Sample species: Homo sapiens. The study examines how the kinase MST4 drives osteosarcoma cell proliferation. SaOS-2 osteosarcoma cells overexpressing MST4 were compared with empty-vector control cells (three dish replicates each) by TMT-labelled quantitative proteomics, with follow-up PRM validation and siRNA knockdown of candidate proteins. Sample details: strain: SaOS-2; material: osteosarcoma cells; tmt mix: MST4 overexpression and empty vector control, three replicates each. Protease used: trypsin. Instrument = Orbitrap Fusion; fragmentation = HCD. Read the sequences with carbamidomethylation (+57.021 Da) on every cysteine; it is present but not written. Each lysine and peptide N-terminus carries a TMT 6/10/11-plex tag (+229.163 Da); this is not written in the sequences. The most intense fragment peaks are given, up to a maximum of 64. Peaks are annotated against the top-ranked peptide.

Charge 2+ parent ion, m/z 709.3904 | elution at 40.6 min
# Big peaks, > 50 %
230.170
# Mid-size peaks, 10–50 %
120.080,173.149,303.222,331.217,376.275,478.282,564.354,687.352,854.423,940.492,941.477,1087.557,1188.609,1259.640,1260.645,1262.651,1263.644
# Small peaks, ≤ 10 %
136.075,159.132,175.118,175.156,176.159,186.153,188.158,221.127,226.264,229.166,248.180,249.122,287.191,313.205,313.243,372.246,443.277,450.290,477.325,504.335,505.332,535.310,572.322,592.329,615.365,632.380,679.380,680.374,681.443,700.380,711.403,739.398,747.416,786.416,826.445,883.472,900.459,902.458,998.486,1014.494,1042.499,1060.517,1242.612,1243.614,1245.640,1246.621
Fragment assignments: 120.080 -> imm(F) | 230.170 -> cleaved tag | 303.222 -> a1 | 331.217 -> b1 | 376.275 -> y1 | 450.290 -> a2 | 477.325 -> y2 | 478.282 -> b2 | 535.310 -> b3 | 564.354 -> y3 | 592.329 -> b4 | 679.380 -> y4 | 700.380 -> prec-H2O++ | 711.403 -> a5 | 739.398 -> b5 | 826.445 -> y5 | 854.423 -> b6 | 883.472 -> y6 | 940.492 -> y7 | 1042.499 -> b8 | 1087.557 -> y8
Best candidate: TFGGFDSTK (99%)
Modified residues: only the fixed ones; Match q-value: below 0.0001; Protein's organism: Homo sapiens; Order not shown by the fragments: none